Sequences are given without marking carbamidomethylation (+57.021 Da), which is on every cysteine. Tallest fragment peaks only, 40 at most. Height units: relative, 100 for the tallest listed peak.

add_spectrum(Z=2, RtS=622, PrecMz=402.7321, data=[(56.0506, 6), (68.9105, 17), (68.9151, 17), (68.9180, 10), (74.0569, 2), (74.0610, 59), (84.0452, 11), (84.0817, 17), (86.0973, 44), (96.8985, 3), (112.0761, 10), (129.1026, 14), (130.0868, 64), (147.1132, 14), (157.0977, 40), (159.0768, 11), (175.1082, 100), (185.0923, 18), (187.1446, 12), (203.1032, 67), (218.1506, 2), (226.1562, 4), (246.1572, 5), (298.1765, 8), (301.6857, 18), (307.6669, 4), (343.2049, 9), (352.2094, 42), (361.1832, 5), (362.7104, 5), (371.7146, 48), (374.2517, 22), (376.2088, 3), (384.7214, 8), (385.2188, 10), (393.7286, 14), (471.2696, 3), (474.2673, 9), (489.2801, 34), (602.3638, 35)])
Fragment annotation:
y1	147.1132
y2	218.1506
y3	374.2517
y4	489.2801
y5	602.3638
y5(2+)	301.6857
y6(2+)	352.2094
b2	203.1032
y1-H2O	129.1026
y1-NH3	130.0868
y4-H2O	471.2696
y6-H2O(2+)	343.2049
b2-H2O	185.0923
b3-H2O	298.1765
a1	74.0610
a2	175.1082
prec-H2O(2+)	393.7286
internal IDR	385.2188
Imm-K-NH3	84.0817
Imm-L/I	86.0973
Peptide: TTIDRAK
Confidence: confident, 99%
Chemical formula: C33H61N11O12
Monoisotopic mass: 803.4501 Da
Precursor error: -0.6 ppm
Explained intensity: 72%
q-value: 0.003
Protein match: 2-oxoglutarate dehydrogenase complex component E1 (Ogdh, Q60597)
Position in protein: 975-981
Protein's organism: Mus musculus
Order not fixed by the main ion series: none

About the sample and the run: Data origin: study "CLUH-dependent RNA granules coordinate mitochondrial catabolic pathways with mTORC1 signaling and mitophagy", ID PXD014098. Taxonomy: Mus musculus. The protein sample was treated with trypsin for digestion. Measured on Q Exactive (HCD).